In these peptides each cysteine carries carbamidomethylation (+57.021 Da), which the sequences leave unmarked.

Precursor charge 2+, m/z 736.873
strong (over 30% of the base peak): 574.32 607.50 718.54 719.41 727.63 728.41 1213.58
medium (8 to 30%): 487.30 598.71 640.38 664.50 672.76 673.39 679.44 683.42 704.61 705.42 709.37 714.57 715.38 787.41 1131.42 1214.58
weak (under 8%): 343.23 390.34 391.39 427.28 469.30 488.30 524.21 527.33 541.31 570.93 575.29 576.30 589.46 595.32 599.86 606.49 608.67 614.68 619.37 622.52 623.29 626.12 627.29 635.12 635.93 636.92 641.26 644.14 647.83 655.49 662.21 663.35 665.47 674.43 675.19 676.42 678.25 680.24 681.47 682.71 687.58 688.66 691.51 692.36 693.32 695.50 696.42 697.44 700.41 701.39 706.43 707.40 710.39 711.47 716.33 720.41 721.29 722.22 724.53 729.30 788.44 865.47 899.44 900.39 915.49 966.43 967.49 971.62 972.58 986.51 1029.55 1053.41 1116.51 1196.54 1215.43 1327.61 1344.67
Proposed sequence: KMPSNQNVSPSQR
Assignment confidence: 0.99
Not ruled out: none found
Molecular formula: C59H101N21O21S; Monoisotopic mass: 1471.7202 Da; Share of listed intensity explained: 46%; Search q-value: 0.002
Peak annotations: y11++ (607.50); precursor-H2O++ (727.63); y11 (1213.58); y5 (574.32); y12++ (672.76); y4 (487.30); y6 (673.39); y11 13C (1214.58); y7 (787.41); b9 (986.51); y8 (915.49); y5 13C (575.29); b8 (899.44); y10 (1116.51); y3 (390.34); y4 13C (488.30); y12 (1344.67); y9 (1029.55); y7 13C (788.44); y6 13C (674.43); b5-NH3 (541.31); b8 13C (900.39); y4-H2O (469.30); b4-NH3 (427.28); y12-NH3 (1327.61)

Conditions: Experimental condition: run type: standard; material: synthetic tryptic peptide pool. Acquisition details: instrument Orbitrap Fusion ETD, fragmentation CID. The fragment scans are low resolution (about ±0.5 m/z). Material: synthetic peptides.